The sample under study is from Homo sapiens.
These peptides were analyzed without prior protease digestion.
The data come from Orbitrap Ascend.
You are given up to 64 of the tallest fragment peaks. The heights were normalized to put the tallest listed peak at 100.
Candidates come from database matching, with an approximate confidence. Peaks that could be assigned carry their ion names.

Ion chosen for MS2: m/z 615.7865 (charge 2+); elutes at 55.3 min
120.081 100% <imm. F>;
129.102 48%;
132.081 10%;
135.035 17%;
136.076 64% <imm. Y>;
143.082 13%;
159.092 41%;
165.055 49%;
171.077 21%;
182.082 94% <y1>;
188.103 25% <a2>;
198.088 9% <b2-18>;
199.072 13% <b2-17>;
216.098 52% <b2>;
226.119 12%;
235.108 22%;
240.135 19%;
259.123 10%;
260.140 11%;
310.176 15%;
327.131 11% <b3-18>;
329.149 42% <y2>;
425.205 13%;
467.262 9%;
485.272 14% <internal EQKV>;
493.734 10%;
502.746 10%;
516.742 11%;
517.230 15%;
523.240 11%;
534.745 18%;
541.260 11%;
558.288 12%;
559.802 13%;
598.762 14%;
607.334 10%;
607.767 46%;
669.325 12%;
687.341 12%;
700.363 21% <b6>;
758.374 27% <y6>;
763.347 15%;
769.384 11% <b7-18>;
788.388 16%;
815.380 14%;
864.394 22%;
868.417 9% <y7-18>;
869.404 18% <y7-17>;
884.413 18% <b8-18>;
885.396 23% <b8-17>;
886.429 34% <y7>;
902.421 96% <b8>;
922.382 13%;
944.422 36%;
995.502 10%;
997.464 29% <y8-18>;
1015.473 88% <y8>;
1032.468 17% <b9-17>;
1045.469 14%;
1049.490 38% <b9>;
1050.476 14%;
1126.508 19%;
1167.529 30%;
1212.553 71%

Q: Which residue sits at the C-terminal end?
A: Tyrosine (Y).

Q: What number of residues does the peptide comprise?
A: 10 residues in total.

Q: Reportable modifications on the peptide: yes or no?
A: Negative.

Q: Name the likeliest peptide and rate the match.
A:
#1 NTEQKVSDFY, probability 0.99
Probably mixed in: WTEKMMDKY, 2+, precursor 616.28. Ions: y2 at 310.18, y3 at 425.21, y6 at 815.38, b7 at 922.38, y7 at 944.42, y8 at 1045.47, b8 at 1050.48